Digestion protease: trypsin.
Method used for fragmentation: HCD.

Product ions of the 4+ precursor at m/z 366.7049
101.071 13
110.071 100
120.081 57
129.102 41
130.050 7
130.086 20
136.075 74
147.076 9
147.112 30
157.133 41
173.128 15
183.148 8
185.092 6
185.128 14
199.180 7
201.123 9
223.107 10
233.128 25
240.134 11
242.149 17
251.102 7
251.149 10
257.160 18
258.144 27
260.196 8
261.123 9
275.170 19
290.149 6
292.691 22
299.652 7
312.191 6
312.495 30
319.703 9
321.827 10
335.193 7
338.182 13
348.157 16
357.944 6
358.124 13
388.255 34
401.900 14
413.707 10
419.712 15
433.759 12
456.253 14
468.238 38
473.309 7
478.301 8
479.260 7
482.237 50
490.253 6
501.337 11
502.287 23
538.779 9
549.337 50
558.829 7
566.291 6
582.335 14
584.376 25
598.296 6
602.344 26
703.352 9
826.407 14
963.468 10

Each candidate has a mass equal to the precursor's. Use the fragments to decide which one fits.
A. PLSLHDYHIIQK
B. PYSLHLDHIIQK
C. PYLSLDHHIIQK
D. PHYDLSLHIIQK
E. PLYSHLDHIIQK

Best fit: B
Series b and y, matched ions: 12 for A, 22 for B, 17 for C, 12 for D and 17 for E.

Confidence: 0.99
Fragment assignments:
101.071	Q immonium
110.071	H immonium
129.102	y1-H2O
130.086	y1-NH3
136.075	Y immonium
147.112	y1
173.128	int SL-CO
201.123	int SL
223.107	int YS-CO
233.128	a2
242.149	int IQ
251.102	int YS
251.149	int LH
257.160	y2-H2O
258.144	y2-NH3
261.123	b2
275.170	y2
299.652	b5^2
319.703	y5^2
321.827	b8^3
335.193	y8^3
338.182	int SLH
348.157	b3
388.255	y3
401.900	y10^3
413.707	b7^2
433.759	y7^2
456.253	y11^3
479.260	int LHLD
482.237	b8^2
501.337	y4
502.287	y8^2
538.779	b9^2
558.829	y9^2
598.296	b5
602.344	y10^2
826.407	b7
963.468	b8